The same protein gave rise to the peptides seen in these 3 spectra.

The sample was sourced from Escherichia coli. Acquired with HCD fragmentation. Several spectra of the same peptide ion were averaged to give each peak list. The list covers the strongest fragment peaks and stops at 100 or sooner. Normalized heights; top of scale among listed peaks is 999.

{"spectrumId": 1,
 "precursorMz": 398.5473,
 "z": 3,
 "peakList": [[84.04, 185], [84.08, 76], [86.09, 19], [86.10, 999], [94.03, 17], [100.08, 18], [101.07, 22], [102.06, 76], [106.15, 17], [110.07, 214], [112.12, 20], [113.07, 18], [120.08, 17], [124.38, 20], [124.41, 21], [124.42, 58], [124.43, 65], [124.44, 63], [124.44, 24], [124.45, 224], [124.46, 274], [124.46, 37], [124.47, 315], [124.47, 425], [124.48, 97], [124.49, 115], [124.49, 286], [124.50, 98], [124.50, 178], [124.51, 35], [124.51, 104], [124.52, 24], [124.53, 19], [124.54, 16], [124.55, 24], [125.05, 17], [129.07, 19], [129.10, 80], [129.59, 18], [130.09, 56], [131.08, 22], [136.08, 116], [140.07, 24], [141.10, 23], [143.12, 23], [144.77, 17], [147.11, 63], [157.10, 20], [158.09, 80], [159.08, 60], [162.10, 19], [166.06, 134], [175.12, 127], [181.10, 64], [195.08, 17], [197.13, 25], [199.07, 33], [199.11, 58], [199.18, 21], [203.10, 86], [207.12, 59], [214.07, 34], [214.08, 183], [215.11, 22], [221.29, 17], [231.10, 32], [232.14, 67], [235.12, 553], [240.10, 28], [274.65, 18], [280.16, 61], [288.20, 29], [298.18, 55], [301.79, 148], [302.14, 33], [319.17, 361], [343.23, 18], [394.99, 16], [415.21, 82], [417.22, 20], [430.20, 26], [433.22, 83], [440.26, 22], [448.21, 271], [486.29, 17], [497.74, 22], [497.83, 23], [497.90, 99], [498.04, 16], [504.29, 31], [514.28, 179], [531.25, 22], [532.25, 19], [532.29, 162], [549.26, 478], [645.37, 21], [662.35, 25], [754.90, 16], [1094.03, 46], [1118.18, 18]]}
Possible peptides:
  PHPTVITESGR (confidence 99%)
Assignments:
ion	m/z
imm E-18	84.04
imm L/I	86.10
imm E	102.06
imm H	110.07
y1-17	158.09
y1	175.12
int. PT-18	181.10
int. PT	199.11
int. TE-28	203.10
a2	207.12
y2-17	215.11
int. TE	231.10
y2	232.14
b2	235.12
int. PTV-18	280.16
int. PTV	298.18
y3-17	302.14
y3	319.17
b4-18	415.21
y4-18	430.20
b4	433.22
y4	448.21
a5	504.29
b5-18	514.28
y5-18	531.25
b5	532.29
y5	549.26
b6	645.37
y6	662.35

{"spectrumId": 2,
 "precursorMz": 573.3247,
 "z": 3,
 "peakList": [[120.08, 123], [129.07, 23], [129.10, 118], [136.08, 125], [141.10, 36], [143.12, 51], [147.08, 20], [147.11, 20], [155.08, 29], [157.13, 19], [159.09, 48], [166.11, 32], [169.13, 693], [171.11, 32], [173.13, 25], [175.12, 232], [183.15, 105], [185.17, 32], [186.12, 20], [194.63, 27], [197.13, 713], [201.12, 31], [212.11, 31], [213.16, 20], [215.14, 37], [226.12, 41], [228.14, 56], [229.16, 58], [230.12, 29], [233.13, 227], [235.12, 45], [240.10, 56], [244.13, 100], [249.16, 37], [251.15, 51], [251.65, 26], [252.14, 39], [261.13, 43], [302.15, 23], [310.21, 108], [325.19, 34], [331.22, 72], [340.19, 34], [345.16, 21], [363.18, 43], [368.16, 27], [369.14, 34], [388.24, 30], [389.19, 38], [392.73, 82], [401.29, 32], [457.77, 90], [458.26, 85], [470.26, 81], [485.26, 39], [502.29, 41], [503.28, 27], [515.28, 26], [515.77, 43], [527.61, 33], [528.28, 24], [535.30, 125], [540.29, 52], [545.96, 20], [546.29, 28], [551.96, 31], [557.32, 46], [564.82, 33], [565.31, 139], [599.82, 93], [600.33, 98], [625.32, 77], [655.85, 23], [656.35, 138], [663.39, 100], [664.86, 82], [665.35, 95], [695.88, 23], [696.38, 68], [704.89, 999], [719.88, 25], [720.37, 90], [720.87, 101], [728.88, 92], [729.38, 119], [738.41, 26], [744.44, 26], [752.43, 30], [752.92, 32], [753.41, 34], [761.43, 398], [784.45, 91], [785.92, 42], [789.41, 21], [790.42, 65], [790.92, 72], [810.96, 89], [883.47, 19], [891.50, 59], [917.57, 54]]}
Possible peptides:
  PVLPLEGLDQVPERR (confidence 99%)
Assignments:
ion	m/z
int. GL-28	143.12
y2^2+	166.11
a2	169.13
int. GL	171.11
y1	175.12
int. VL-28	185.17
b2	197.13
int. VL	213.16
int. QV	228.14
b3	310.21
int. QVP	325.19
y2	331.22
int. PLE	340.19
y6^2+	392.73
y12^3+	470.26
y9^2+	535.30
y4-17	540.29
y4	557.32
y10^2+	599.82
y10^2+ isotope	600.33
int. PLEGLD	625.32
y11^2+	656.35
y12-18^2+	695.88
y12-17^2+	696.38
y12^2+	704.89
y13-18^2+	752.43
y13-17^2+	752.92
y13-17^2+ isotope	753.41
y13^2+	761.43
y6	784.45
y14^2+	810.96

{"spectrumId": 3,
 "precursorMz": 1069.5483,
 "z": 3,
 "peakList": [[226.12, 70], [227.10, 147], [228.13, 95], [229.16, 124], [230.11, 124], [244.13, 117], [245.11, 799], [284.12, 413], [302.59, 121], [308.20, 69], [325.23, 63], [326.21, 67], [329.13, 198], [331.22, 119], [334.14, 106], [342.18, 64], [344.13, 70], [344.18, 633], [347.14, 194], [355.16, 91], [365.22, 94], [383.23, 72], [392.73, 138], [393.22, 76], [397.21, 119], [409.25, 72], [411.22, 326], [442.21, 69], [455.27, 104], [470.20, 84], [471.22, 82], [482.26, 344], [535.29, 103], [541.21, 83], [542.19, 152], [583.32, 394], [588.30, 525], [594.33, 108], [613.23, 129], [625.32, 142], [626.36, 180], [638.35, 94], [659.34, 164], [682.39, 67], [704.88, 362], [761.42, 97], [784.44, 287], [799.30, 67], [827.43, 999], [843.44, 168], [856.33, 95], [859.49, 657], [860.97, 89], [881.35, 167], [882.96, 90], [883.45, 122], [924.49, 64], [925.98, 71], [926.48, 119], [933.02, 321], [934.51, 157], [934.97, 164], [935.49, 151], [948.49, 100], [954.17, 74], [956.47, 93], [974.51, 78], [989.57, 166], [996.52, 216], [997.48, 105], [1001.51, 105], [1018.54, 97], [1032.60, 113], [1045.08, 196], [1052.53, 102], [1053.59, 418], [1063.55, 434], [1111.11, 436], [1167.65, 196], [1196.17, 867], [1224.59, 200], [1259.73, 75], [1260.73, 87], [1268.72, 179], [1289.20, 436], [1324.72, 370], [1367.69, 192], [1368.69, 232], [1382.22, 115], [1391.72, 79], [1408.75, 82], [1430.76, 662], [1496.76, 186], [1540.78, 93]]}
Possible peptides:
  QSMPDAWGIDQLFPVLPLEGLDQVPERR (confidence 99%)
Assignments:
ion	m/z
int. PE	227.10
int. QV	228.13
int. PDA	284.12
b3-18	329.13
y2	331.22
int. MPD	344.13
b3	347.14
y6^2+	392.73
int. PLEG	397.21
int. PDAW	470.20
y9^2+	535.29
b5-18	541.21
b5-17	542.19
b6-17	613.23
int. PLEGLD	625.32
y12^2+	704.88
y13^2+	761.42
y6	784.44
b7-17	799.30
b8-17	856.33
y15^2+	859.49
y16-17^2+	924.49
y16^2+	933.02
y25^3+	954.17
y17^2+	989.57
y18-17^2+	1045.08
y18^2+	1053.59
p-18^3+	1063.55
y19^2+	1111.11
y20^2+	1167.65
y21^2+	1196.17
y22^2+	1289.20
y23^2+	1324.72
y24^2+	1382.22
y12-17	1391.72
y12	1408.75
y25^2+	1430.76

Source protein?
Biosynthetic arginine decarboxylase (speA, P21170).

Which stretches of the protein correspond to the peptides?
PHPTVITESGR (353-363), QSMPDAWGIDQLFPVLPLEGLDQVPERR (493-520), PVLPLEGLDQVPERR (506-520).

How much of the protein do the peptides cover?
Together they cover 39 out of 658 residues (6%).